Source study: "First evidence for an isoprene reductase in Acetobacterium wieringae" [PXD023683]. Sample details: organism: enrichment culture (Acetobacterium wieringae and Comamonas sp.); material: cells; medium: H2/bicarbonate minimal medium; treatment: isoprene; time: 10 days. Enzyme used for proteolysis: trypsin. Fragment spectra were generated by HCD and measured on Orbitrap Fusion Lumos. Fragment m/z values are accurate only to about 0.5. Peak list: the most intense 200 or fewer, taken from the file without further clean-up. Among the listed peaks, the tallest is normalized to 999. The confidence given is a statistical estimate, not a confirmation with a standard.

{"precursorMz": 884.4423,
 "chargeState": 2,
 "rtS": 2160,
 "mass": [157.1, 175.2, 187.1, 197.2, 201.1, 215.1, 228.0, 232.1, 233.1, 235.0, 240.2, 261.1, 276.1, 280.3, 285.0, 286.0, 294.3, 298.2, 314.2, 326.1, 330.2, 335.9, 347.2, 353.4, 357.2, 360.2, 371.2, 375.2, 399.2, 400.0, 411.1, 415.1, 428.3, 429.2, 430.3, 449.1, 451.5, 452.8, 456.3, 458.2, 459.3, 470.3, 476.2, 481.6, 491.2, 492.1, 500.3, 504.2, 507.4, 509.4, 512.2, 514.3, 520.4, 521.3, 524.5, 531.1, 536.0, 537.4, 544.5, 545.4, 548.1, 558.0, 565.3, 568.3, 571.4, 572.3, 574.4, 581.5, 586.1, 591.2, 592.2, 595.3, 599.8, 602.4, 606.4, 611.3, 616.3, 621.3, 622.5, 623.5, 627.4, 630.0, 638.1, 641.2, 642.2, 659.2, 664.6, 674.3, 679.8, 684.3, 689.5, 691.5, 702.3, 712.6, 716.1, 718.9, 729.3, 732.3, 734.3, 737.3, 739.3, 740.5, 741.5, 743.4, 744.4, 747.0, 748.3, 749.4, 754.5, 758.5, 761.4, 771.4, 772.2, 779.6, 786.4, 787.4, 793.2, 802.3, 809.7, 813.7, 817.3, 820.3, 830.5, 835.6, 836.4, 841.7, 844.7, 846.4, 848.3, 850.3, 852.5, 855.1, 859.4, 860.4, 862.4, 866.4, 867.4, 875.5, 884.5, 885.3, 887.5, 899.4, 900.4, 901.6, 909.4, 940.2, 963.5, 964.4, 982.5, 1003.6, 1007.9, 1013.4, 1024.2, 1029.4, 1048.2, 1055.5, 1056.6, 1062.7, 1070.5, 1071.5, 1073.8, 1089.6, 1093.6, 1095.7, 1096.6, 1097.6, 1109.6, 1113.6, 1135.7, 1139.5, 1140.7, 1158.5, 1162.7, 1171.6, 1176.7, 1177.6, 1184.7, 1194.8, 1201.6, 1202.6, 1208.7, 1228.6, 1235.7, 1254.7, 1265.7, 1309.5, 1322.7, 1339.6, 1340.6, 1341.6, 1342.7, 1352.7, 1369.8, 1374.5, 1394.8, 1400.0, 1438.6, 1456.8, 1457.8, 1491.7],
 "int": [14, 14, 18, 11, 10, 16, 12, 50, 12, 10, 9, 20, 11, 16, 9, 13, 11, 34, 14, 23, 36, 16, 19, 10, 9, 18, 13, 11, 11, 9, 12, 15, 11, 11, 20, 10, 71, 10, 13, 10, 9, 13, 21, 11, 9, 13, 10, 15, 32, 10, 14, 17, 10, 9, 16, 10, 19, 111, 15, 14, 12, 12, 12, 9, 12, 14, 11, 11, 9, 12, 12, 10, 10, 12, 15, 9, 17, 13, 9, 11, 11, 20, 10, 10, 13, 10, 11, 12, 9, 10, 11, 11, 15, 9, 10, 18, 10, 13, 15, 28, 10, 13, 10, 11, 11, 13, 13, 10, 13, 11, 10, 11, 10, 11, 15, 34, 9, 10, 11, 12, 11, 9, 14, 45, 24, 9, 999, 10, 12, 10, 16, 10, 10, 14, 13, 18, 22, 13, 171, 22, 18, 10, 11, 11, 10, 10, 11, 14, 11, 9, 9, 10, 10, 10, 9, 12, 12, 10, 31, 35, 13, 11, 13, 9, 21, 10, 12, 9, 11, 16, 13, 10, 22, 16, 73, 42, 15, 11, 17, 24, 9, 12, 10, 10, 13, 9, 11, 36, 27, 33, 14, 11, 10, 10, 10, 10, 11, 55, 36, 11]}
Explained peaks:
261.1	y2 +NK
507.4	y4 +FV
737.3	y6 +MV
1096.6	y9 +NMN
1339.6	y11 +DQ
1162.7	b10
298.2	b3-H2O
1097.6	y9 M+1
1340.6	y11 M+1
Proposed peptides:
#1 ITTIDQNMNMVFVNK (90%)
Mods: none
Calculated mass: 1766.8695 Da
Mass error: +0.3 ppm
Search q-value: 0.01
Precursor neutral mass: 1766.870 Da
Stretches of unproven order: I1-I4, D5-Q6, N7-N9, F12-V13, N14-K15